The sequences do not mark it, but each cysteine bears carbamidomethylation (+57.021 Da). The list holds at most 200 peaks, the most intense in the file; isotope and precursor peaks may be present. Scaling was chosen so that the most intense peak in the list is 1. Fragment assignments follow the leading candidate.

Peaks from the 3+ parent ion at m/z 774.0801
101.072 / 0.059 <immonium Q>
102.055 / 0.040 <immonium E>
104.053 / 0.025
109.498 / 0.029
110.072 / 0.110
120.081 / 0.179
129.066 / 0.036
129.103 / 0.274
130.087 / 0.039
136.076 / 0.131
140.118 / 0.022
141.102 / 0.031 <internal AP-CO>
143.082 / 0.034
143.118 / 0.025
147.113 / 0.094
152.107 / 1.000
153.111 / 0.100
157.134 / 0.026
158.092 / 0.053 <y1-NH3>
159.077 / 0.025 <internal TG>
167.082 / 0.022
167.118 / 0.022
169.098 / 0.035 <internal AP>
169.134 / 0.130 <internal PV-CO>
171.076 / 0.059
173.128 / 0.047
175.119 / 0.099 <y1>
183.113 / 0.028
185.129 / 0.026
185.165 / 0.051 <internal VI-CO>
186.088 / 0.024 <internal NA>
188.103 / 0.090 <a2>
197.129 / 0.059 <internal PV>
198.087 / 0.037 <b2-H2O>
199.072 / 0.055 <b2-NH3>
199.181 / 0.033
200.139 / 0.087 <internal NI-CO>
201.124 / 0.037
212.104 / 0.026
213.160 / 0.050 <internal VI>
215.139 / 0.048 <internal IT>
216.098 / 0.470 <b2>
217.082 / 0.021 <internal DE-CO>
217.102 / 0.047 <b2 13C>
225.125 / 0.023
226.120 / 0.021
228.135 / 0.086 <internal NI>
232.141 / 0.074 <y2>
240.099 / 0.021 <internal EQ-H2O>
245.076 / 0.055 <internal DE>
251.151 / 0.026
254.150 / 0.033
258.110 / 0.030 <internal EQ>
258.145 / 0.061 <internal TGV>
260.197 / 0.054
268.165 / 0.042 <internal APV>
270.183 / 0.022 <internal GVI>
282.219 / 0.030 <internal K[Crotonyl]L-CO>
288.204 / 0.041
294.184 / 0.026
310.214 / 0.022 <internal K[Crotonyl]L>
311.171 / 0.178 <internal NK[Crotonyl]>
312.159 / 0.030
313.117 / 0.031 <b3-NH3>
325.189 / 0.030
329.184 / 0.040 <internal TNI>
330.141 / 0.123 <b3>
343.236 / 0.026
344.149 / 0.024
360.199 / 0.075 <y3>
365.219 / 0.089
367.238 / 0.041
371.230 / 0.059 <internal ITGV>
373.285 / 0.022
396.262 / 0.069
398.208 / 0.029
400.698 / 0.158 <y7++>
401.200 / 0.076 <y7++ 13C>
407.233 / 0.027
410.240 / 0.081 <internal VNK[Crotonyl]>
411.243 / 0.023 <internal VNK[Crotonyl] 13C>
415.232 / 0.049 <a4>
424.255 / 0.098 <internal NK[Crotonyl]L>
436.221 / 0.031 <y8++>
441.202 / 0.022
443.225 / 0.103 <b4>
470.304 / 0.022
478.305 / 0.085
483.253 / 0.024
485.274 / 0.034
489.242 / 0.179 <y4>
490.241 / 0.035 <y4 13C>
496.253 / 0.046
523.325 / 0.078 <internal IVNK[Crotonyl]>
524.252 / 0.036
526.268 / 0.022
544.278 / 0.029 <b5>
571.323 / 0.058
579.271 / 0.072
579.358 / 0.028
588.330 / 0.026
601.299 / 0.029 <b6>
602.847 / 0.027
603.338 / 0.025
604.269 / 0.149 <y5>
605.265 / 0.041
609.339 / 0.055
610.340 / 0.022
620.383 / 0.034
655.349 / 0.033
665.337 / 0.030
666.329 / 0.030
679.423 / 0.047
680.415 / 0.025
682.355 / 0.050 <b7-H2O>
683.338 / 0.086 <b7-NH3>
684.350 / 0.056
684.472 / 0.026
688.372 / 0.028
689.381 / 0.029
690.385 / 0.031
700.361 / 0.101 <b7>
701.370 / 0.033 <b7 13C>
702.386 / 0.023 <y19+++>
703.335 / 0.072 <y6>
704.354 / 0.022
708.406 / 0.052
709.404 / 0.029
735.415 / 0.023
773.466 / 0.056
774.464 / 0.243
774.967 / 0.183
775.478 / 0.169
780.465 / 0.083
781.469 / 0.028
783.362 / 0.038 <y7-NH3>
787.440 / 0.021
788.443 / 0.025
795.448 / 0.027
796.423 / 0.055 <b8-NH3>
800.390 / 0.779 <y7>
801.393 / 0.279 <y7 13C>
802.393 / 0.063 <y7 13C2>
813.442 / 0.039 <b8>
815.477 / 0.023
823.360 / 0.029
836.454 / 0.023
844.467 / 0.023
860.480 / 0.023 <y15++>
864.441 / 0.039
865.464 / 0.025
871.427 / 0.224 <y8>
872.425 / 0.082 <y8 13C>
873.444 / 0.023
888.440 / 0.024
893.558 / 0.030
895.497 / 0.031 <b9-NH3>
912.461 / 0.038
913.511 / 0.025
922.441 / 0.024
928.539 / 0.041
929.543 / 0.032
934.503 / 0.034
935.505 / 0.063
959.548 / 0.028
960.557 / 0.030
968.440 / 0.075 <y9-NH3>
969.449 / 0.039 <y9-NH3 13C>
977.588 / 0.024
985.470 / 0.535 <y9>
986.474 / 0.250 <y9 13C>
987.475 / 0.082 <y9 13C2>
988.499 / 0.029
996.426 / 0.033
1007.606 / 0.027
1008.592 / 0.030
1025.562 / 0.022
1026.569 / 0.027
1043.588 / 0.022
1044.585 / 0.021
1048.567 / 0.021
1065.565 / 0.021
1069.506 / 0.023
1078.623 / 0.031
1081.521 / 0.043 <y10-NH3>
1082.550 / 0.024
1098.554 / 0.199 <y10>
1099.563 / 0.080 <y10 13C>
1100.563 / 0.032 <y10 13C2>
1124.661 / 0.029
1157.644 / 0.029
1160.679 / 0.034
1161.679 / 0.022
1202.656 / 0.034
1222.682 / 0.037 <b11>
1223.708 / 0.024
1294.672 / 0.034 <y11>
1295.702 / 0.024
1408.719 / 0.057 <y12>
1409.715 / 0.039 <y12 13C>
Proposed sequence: NTNITGVIVNK[Crotonyl]LNAPVDEQGR 99%
Modified residues: crotonylation on K11
Precursor mass error: +0.1 ppm
Explained intensity: 54%
Backbone bonds with an ion: 19 of 20
Protein match: Phosphate acetyltransferase (pta, P0A9M8)
Taxon: Escherichia coli

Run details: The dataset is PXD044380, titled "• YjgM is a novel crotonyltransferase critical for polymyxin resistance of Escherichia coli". Sample organism: Escherichia coli. The sample: material: whole-cell protein; genotype: wild type; extract: crotonyl-lysine peptide enrichment. Peptides were produced with trypsin as the protease. How were the spectra acquired? On Q Exactive, using HCD.